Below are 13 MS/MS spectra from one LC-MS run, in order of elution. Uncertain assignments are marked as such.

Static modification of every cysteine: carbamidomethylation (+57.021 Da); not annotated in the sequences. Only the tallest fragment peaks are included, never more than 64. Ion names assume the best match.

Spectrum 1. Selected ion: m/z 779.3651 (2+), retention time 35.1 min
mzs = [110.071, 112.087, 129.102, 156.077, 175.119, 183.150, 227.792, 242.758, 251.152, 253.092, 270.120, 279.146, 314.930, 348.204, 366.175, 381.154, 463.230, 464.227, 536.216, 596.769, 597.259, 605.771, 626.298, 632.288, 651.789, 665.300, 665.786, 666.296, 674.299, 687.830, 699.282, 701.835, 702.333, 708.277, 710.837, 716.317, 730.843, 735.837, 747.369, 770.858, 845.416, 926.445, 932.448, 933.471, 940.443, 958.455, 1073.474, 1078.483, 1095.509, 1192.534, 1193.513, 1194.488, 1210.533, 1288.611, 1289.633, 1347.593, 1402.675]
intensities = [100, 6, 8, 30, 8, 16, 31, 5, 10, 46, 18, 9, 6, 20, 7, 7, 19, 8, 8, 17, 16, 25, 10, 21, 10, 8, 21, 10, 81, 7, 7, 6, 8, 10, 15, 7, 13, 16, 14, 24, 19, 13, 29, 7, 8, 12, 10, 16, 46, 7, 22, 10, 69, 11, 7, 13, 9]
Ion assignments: no ion series assigned
Peptide call: none found

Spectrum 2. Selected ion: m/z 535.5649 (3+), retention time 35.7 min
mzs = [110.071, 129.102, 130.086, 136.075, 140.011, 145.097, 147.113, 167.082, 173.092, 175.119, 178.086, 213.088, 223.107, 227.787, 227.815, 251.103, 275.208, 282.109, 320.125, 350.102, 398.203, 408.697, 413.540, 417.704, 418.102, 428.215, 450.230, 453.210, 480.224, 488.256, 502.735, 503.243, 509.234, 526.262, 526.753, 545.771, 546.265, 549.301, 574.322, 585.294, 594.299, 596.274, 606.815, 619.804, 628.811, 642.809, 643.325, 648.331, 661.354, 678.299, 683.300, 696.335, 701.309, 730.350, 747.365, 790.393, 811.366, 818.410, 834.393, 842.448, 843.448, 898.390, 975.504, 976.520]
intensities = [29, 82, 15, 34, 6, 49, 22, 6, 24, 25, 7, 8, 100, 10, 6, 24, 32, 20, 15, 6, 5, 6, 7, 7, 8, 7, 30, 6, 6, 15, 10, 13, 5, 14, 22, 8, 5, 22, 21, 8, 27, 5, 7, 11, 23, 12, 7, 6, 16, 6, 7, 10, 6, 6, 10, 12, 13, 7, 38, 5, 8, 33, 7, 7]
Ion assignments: no ion series assigned
Peptide call: none found
Part of the spectrum fits: TASDM[Oxidation]VSTSR/2 at m/z 535.74, with 173.092 = b2 | 175.119 = y1 | 450.230 = y4 | 549.301 = y5 | 696.335 = y6 | 811.366 = y7 | 898.390 = y8

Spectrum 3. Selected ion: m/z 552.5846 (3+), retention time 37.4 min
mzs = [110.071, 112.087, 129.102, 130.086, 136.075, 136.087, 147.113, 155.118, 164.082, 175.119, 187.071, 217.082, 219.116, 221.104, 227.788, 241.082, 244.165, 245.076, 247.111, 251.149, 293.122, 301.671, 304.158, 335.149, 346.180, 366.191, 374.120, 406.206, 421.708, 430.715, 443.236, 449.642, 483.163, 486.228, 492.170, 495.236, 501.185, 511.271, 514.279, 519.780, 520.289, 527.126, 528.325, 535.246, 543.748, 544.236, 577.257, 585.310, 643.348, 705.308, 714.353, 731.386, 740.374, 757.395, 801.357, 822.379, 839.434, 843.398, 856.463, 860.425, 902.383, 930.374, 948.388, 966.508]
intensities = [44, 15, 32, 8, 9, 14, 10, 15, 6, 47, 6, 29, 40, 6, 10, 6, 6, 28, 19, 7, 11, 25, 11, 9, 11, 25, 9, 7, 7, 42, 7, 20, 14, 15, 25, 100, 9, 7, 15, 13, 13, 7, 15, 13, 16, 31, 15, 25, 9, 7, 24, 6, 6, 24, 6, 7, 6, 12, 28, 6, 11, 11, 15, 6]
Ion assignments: no ion series assigned
Peptide call: unidentified

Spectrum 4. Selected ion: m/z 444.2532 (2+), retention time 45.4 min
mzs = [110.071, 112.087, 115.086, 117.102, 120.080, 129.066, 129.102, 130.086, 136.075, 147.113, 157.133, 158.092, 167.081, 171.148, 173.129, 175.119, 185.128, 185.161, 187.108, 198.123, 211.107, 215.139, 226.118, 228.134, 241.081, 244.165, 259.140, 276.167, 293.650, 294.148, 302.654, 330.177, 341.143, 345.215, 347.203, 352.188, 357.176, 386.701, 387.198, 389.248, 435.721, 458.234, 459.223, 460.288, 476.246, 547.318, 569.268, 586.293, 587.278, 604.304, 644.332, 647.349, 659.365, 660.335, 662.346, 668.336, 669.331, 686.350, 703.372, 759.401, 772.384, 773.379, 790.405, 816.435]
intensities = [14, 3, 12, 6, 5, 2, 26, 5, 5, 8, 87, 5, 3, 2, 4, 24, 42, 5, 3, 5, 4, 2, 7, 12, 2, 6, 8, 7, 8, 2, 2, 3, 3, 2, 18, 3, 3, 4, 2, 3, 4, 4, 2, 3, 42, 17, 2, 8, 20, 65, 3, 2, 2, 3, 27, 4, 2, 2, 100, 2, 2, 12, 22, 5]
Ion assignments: 703.372 = y6 | 157.133 = a2 | 604.304 = y5 | 185.128 = b2 | 476.246 = y4 | 175.119 = y1 | 587.278 = y5-17 | 347.203 = y3 | 228.134 = int. VQ | 293.650 = y5-18^2 | 259.140 = y2-17 | 586.293 = y5-18 | 276.167 = y2 | 158.092 = y1-17 | 458.234 = y4-18 | 357.176 = int. VQE | 112.087 = imm. R-17 | 330.177 = y3-17 | 352.188 = y6^2 | 686.350 = y6-17 | 459.223 = y4-17 | 302.654 = y5^2
Peptide call: AIVQEATR
Probability: 90%
Modifications: none; Residues the ladder does not order: A1-I2

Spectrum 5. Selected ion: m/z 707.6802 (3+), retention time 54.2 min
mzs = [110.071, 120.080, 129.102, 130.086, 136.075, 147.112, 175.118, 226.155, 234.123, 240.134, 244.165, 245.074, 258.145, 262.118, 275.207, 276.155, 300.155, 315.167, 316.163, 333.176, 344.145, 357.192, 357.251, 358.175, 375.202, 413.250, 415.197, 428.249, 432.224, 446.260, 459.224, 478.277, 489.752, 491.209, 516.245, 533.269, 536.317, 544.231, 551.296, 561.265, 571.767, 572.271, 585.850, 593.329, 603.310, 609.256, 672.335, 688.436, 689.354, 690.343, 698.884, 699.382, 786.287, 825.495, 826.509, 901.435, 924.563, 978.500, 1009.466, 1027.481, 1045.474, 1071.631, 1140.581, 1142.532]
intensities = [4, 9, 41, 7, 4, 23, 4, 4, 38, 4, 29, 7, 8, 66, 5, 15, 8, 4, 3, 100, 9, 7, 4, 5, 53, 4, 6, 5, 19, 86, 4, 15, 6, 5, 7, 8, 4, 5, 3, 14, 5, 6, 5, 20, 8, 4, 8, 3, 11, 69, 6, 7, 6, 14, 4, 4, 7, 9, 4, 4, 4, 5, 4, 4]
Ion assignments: no ion series assigned
Peptide call: no reliable match
Part of the spectrum fits: EDVFVHQTAIKK/2 at m/z 707.89, with 147.112 = y1 | 275.207 = y2 | 344.145 = b3 | 688.436 = y6 | 825.495 = y7 | 924.563 = y8 | 1027.481 = b9 | 1071.631 = y9

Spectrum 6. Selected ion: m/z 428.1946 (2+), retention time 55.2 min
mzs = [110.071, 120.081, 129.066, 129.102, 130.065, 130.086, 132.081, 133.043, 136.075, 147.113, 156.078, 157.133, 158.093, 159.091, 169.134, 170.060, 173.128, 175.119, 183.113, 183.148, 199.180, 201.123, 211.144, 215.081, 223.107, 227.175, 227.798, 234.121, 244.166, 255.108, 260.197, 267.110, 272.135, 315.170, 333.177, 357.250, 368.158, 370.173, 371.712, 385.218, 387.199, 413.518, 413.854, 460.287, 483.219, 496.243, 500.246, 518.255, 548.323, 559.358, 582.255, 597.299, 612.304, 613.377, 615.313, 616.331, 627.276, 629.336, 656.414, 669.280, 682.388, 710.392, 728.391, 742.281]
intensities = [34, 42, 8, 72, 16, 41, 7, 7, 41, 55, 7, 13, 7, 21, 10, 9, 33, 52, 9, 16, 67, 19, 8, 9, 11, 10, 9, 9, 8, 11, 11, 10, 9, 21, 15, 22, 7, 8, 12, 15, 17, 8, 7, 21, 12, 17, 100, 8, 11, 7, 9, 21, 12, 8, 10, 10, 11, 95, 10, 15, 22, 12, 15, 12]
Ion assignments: 129.102 = y1-18 | 147.113 = y1 | 130.086 = y1-17 | 136.075 = imm. Y | 315.170 = y3-18 | 201.123 = a2 | 496.243 = y4 | 333.177 = y3 | 627.276 = y5
Peptide call: LDMYGEK
Probability: 65%

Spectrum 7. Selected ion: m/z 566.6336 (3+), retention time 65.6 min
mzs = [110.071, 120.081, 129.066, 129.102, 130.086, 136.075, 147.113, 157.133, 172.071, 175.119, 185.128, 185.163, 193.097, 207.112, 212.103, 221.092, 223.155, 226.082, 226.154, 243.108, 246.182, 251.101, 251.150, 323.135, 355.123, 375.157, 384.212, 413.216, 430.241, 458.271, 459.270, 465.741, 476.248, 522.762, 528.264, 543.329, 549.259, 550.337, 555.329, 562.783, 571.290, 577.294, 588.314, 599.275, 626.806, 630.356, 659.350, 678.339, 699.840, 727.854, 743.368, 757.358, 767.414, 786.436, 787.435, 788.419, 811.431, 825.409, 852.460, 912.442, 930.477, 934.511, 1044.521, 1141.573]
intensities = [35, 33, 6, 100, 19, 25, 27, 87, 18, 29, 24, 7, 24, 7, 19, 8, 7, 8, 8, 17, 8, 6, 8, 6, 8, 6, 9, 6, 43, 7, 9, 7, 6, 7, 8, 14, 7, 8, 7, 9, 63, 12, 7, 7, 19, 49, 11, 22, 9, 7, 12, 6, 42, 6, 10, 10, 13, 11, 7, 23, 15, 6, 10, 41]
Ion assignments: no ion series assigned
Peptide call: unidentified
Part of the spectrum fits: ALNGAEPNYHSLPSAR/3 at m/z 566.28, with 175.119 = y1 | 185.128 = b2 | 430.241 = y4 | 543.329 = y5 | 630.356 = y6 | 767.414 = y7 | 930.477 = y8 | 1044.521 = y9 | 1141.573 = y10

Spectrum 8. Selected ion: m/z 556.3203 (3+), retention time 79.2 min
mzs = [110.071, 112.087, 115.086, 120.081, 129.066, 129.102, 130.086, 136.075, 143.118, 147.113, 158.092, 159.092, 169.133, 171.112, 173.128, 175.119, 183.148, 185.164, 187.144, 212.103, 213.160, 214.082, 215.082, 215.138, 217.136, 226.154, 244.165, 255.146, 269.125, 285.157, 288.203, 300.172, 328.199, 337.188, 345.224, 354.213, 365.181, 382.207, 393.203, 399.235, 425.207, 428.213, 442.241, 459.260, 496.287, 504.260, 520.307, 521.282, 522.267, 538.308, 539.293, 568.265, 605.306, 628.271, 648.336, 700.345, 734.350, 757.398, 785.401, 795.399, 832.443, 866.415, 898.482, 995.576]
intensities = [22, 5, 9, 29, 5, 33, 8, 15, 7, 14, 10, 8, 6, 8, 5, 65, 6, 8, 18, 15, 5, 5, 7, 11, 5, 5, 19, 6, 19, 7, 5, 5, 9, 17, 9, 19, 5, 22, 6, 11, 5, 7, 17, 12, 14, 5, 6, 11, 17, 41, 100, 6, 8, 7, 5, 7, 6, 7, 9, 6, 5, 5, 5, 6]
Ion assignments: no ion series assigned
Peptide call: no reliable match

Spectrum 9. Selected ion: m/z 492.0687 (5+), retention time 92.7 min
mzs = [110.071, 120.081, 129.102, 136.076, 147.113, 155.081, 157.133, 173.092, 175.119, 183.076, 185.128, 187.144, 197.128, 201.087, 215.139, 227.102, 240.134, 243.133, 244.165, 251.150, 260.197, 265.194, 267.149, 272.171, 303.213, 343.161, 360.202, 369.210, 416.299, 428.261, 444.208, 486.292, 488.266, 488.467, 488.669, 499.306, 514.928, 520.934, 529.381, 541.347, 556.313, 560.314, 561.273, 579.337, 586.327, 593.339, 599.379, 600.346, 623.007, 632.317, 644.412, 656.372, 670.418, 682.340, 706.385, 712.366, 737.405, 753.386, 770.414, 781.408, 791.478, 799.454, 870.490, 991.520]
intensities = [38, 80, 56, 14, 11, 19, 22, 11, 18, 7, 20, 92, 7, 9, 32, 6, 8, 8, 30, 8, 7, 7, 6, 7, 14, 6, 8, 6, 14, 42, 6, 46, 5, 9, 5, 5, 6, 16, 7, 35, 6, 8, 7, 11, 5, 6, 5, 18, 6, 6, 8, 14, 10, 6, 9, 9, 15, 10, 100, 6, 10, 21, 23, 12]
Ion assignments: no ion series assigned
Peptide call: unidentified

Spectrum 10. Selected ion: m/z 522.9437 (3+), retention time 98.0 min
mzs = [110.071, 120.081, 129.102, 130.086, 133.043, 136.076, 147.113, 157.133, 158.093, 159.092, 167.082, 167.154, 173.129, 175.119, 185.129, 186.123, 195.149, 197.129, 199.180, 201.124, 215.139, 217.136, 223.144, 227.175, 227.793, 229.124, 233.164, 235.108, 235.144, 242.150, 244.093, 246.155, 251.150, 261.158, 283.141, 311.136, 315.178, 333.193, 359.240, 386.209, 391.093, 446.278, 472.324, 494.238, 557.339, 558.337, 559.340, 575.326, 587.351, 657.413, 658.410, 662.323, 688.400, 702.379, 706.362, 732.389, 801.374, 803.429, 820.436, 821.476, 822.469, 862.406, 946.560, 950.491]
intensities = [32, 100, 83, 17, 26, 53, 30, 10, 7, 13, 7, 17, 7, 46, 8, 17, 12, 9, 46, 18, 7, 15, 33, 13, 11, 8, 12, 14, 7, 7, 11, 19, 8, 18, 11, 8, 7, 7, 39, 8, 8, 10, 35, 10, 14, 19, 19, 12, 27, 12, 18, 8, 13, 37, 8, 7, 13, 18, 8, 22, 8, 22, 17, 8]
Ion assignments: no ion series assigned
Peptide call: unidentified
Part of the spectrum fits: GKFLEMCDDLLAR/3 at m/z 523.26, with 175.119 = y1 | 186.123 = b2 | 246.155 = y2 | 333.193 = b3 | 359.240 = y3 | 446.278 = b4 | 472.324 = y4 | 587.351 = y5 | 702.379 = y6 | 706.362 = b6 | 862.406 = y7

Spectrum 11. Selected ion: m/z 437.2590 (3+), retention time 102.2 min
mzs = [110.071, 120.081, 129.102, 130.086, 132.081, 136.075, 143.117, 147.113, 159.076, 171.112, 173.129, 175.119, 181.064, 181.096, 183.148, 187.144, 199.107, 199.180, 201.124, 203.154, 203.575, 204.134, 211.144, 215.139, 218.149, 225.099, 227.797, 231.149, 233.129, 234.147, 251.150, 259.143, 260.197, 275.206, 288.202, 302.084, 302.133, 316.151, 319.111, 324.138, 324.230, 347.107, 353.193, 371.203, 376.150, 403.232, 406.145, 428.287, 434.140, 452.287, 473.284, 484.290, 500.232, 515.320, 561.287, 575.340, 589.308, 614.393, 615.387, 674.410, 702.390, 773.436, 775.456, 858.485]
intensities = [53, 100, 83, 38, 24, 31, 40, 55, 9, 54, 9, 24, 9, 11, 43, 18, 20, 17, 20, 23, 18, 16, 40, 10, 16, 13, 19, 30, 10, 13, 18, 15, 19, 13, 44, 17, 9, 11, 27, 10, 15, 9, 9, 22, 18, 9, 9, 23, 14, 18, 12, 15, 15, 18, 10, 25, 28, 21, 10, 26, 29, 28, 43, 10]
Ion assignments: no ion series assigned
Peptide call: none found

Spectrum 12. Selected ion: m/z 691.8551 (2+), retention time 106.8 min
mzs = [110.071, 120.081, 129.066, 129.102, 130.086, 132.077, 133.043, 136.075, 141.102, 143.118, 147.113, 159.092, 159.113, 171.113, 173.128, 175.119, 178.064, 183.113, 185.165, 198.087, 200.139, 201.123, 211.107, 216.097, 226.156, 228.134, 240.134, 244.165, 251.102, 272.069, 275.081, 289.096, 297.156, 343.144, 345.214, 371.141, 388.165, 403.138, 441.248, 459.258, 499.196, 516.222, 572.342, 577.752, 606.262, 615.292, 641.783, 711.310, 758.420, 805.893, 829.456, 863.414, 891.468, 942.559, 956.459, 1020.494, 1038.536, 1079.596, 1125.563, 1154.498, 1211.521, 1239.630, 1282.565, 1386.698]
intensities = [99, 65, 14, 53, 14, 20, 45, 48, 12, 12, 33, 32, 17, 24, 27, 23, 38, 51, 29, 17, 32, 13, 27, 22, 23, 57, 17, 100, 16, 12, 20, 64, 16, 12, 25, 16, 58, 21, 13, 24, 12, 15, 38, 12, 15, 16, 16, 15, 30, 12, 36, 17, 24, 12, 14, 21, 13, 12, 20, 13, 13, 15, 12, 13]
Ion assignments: 120.081 = imm. F | 891.468 = y8 | 175.119 = y1 | 1125.563 = y10 | 240.134 = b3-18 | 1038.536 = y9
Peptide call: GTVSFGDFVQVAR
Probability: 85%
Modifications: none; Residues the ladder does not order: G1-V3, G6-A12

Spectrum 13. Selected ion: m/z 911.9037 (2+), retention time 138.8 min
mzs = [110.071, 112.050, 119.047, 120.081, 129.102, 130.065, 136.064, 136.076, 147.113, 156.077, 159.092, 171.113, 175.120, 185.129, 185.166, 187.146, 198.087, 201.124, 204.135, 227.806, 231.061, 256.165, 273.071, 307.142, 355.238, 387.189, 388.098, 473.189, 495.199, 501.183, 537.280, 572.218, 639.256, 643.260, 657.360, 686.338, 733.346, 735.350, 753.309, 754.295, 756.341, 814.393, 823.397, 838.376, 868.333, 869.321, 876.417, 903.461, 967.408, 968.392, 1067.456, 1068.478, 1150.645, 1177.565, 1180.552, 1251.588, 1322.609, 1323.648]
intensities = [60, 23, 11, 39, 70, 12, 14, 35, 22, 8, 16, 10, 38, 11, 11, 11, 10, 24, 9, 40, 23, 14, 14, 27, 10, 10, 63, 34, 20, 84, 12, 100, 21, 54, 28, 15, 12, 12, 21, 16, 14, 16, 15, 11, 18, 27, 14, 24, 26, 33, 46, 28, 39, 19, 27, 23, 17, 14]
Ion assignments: no ion series assigned
Peptide call: none found

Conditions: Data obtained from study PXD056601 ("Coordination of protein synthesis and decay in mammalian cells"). Taxonomy: Mus musculus. The study asks how changes in global protein synthesis rates alter protein degradation and dilution rates in mammalian cells. It combines live-cell imaging and modelling with label-free proteomics of mouse fibroblasts (NIH/3T3) and mouse embryonic stem cells (CGR8) treated with cycloheximide or DMSO vehicle. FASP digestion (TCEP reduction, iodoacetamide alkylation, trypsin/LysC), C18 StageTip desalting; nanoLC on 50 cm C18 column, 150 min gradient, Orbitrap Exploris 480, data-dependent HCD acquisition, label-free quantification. Digest: trypsin. Note that the data were acquired on Orbitrap Exploris 480 with HCD fragmentation.